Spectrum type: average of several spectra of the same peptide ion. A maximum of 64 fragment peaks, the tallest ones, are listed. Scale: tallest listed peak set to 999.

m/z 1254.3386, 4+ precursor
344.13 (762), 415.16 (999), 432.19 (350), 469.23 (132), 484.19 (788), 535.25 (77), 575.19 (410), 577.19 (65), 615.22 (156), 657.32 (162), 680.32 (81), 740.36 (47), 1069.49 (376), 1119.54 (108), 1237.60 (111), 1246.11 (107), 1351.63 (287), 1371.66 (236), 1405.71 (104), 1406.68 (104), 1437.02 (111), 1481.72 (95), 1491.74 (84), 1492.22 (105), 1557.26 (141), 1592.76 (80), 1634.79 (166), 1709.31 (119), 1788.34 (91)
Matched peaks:
b3: 344.13
b4: 415.16
int TVAC[+57.0215]: 432.19
int PIEE: 469.23
y10++: 535.25
b5: 575.19
y6: 657.32
y14++: 740.36
y10: 1069.49
y13: 1351.63
y38+++: 1371.66
y40+++: 1437.02
y30++: 1634.79
What it could be:
1. C[+39.9949]TVAC[+57.0215]MPVPIEEASAFGVMAVDENDKIIEFVEKPANPPSMPNDPSK (0.60)

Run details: Species sampled: Escherichia coli. Fragmentation: HCD.